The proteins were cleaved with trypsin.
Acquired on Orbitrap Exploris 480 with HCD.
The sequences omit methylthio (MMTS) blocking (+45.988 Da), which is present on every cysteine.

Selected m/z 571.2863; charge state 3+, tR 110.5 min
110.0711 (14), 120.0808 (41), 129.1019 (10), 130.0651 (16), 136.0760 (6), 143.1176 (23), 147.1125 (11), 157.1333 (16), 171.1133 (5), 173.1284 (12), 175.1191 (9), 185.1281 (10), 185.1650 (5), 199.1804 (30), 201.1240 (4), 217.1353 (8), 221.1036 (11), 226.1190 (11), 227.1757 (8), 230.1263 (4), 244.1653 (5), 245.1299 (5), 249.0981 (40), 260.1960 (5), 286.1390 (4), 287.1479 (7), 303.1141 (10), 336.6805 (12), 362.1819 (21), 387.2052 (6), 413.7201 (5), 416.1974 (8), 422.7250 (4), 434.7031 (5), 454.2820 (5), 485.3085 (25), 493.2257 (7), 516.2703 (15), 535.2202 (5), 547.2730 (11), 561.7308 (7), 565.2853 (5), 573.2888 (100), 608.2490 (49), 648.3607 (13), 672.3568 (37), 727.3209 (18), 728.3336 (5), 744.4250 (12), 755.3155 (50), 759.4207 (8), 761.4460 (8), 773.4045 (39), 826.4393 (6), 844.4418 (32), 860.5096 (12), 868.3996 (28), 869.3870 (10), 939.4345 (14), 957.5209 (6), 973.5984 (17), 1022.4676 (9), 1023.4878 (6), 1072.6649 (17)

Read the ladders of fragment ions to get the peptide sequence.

The 3+ precursor ion, m/z 571.2863, has neutral mass 1710.837 Da.

y ladder as read from the C-terminus, with water plus a proton (19.018) as the base:
y1 175.1191: +156.1013 = R
y ion 516.2703: +341.1512 = an unassigned stretch
y ion 573.2888: +57.0185 = G
y ion 672.3568: +99.0680 = V
y ion 773.4045: +101.0477 = T
y ion 844.4418: +71.0373 = A
y ion 957.5209: +113.0791 = L/I
What is left from the last y ion to MH+: 754.32 = an unassigned stretch

b ions read from the N-terminal end; the starting point is a proton (1.007):
b2 249.0981: +248.0908 = a mass that would fit M(+15.99) + T
b3 362.1819: +113.0838 = L/I
b4 493.2257: +131.0438 = M
b5 608.2490: +115.0233 = D
b6 755.3155: +147.0665 = F
b7 868.3996: +113.0841 = L/I
b8 939.4345: +71.0349 = A

Together the steps give <248.0908>LMDFLATVG<341.1512>R, with each open stretch written as its mass. Read L as L or I.

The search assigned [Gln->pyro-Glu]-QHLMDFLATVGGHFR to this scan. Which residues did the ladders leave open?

248.0908 Da is [Gln->pyro-Glu]-QH, whose residues add up to 248.091.
341.1512 Da is GHF, whose residues add up to 341.149.
Whole peptide: calculated 1710.830 Da, measured 1710.837.

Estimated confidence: very strong
Annotation:
y1 175.12
y3++ 230.13
y4 516.27
y5 573.29
y5++ 287.15
y6 672.36
y6++ 336.68
y7 773.40
y7++ 387.21
y8 844.44
y8++ 422.73
y9 957.52
b2 249.10
b3 362.18
b4 493.23
b5 608.25
b6 755.32
b7 868.40
b7++ 434.70
b8 939.43
y8-H2O 826.44
y8-H2O++ 413.72
b9-H2O 1022.47
a2 221.10
a6 727.32
precursor-H2O+++ 565.29
int. LA-CO 157.13
int. TV-CO 173.13
int. LA 185.13
int. TV 201.12
int. LM-CO 217.14
int. LM 245.13
immonium H 110.07
immonium F 120.08
Probable co-eluting peptide: LLGNMIVIVLGHHLGK/3 at m/z 572.01, with y1 147.11, b2 227.18, y6 648.36, y7 761.45, y8 860.51, y9 973.60, y10 1072.66